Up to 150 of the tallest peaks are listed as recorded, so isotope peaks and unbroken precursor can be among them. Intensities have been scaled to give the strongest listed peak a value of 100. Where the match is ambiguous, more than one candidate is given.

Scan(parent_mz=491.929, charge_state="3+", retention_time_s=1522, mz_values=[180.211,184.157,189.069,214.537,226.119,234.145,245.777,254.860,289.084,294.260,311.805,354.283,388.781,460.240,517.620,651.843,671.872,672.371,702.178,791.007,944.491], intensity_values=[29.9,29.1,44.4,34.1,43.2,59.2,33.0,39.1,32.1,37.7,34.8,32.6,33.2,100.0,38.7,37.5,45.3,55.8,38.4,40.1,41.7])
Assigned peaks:
mz,ion
234.145,y2 +SK
460.240,y4 +PE
671.872,y12++
189.069,b2 +MG
672.371,y12++ 13C
Candidate: MGVNKDQIKPESK, fairly confident, 90%
Intensity explained: 35% | Cleavages seen: 4 of 12 | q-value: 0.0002 | Neutral mass: 1472.765 Da

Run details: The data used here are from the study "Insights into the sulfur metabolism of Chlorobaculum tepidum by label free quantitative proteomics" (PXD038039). The sample originates from Chlorobaculum tepidum TLS. Sample conditions: material: extracellular sulfur globules; time: 20 hours post incubation. Digestion was done with trypsin. Tandem mass spectra were obtained by HCD.